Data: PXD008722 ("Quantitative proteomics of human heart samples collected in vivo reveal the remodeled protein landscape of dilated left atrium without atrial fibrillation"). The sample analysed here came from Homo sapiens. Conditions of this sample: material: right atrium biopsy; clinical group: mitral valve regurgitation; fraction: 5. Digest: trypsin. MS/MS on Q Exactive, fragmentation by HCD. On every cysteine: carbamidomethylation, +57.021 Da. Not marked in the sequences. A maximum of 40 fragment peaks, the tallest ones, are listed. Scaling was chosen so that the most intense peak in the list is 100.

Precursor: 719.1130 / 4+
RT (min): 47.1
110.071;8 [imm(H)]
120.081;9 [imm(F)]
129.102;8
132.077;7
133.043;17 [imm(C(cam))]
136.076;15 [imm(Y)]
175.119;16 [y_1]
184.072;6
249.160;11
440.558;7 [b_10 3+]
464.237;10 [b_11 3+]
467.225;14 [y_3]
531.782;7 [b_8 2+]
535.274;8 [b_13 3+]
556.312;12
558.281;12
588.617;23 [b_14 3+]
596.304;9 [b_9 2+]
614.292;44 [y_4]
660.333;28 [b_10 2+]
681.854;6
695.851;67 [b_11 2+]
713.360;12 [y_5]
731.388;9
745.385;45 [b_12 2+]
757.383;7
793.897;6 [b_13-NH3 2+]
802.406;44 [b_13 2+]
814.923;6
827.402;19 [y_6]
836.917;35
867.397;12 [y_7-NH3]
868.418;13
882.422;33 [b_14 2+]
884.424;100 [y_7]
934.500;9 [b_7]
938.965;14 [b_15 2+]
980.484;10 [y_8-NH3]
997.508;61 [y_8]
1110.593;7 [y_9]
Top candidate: HRLINYHQEQAVNCLLGNVFYER - confident, 99%
Modified residues: only the fixed ones
Elemental formula: C127H193N39O36S
Calculated mass: 2872.4191 Da
Precursor mass error: +1.3 ppm
Protein: Glycogen debranching enzyme (AGL, P35573)
Residues: 386-408
Species: Homo sapiens
Neutral mass: 2872.423 Da
Order not shown by the fragments: H1-H7, Y21-E22